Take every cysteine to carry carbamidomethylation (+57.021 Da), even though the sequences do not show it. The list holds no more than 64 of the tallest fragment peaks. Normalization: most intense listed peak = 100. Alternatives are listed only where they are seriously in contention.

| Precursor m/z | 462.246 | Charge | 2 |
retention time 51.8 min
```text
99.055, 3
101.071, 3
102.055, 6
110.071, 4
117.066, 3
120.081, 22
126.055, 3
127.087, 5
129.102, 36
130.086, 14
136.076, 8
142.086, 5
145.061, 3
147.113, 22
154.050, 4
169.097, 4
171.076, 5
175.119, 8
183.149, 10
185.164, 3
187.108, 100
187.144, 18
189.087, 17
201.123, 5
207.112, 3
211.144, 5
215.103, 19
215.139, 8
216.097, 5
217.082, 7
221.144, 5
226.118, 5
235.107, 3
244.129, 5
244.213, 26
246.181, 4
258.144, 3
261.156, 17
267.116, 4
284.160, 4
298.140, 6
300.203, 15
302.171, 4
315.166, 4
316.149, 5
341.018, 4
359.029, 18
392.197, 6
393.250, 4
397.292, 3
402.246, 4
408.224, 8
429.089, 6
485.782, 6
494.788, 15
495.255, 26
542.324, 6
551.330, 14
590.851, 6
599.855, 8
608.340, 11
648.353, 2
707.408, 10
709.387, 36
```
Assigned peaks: 147.113 y1 +K, 261.156 y2 +N, 408.224 y3 +F, 495.255 y4 +S, 608.340 y5 +L, 709.387 y6 +T, 215.103 b2 +DV, 316.149 b3 +T, 129.102 y1-H2O, 130.086 y1-NH3, 244.129 y2-NH3, 298.140 b3-H2O, 187.108 a2, 187.144 internal TL-CO, 201.123 internal VT, 207.112 internal SF-CO, 215.139 internal TL, 235.107 internal SF, 284.160 internal TLS-H2O, 302.171 internal TLS, 120.081 Imm-F
Candidate sequences: {"DVTLSFNK": "99%"}
Modifications: none | Chemical formula: C41H66N10O14 | Monoisotopic mass: 922.4760 Da | Backbone bonds with an ion: 6 of 7 | Source protein: glycine--tRNA ligase (EHI_073460, C4LXL0) | Taxon: Entamoeba histolytica | Precursor neutral mass: 922.477 Da | Stretches of unproven order: D1-V2

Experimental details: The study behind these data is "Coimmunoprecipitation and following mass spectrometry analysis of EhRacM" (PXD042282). Derived from Entamoeba histolytica HM-1:IMSS. Sample details: strain: HM-1:IMSS; material: trophozoites; genotype: empty vector (pEhEx-HA mock); treatment: DSP crosslinking; medium: BIS medium; extract: anti-HA co-immunoprecipitation eluate. The digest was prepared with trypsin. What were the spectra measured on? Orbitrap Fusion Lumos.